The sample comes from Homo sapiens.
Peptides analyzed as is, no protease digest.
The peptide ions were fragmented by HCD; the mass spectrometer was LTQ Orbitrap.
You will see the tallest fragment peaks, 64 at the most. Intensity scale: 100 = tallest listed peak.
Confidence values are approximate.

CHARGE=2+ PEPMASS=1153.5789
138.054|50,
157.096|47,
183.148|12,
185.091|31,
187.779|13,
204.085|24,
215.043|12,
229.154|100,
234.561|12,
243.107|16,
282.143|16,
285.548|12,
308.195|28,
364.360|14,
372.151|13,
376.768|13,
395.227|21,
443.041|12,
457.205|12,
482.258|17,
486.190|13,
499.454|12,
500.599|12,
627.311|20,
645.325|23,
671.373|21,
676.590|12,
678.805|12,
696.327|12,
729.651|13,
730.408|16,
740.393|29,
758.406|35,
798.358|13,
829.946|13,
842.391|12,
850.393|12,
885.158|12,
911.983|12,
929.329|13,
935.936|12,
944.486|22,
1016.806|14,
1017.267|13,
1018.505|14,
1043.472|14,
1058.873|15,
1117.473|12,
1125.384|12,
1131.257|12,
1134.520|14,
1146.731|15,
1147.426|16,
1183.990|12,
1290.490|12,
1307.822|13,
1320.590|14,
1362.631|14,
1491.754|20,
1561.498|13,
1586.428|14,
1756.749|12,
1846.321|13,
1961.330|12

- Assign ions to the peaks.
  229.154 [y2], 185.091 [b2], 282.143 [b3], 395.227 [b4], 482.258 [b5], 645.325 [b6], 758.406 [b7], 944.486 [b8], 1491.754 [b12], 696.327 [y6-H2O], 798.358 [y7-NH3], 627.311 [b6-H2O], 740.393 [b7-H2O], 157.096 [a2], 730.408 [a7], 308.195 [PPI internal], 372.151 [NQE internal], 486.190 [NNQE internal], 671.373 [PPISYI internal]

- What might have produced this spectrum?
  SPPISYIWYKQQTNNQEPI, probability 0.99

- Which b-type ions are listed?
  b2, b3, b4, b5, b6, b7, b8 and b12.

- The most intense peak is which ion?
  You are looking at y2 at m/z 229.154, which corresponds to the last 2 residues (PI), charge 1+.

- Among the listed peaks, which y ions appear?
  y2.